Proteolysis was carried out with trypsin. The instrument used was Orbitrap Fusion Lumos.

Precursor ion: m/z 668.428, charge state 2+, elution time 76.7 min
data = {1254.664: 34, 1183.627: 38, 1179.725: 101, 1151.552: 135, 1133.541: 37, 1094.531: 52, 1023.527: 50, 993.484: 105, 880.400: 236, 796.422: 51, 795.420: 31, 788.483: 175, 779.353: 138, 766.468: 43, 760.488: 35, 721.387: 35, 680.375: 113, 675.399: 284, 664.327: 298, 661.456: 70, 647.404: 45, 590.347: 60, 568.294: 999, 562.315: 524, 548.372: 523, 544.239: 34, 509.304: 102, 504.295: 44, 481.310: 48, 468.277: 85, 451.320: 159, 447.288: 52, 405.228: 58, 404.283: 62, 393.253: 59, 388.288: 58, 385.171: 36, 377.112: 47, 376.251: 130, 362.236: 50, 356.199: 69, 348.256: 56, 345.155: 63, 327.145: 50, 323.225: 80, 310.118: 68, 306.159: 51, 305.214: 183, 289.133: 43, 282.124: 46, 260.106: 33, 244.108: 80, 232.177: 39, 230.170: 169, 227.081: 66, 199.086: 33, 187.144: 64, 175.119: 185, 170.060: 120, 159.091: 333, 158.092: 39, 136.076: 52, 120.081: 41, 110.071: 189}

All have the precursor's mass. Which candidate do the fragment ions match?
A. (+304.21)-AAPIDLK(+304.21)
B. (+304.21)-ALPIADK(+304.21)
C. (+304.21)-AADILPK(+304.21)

(+304.21)-AADILPK(+304.21), labeled C. For the b and y ions, the match counts are 3 for A, 2 for B and 8 for C.

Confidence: almost certain
Peak assignments: y1 (451.320), y2 (548.372), y3 (661.456), b1 (376.251), b2 (447.288), b3 (562.315), b4 (675.399), b5 (788.483), a1 (348.256), a4 (647.404), a5 (760.488), tag ion (305.214)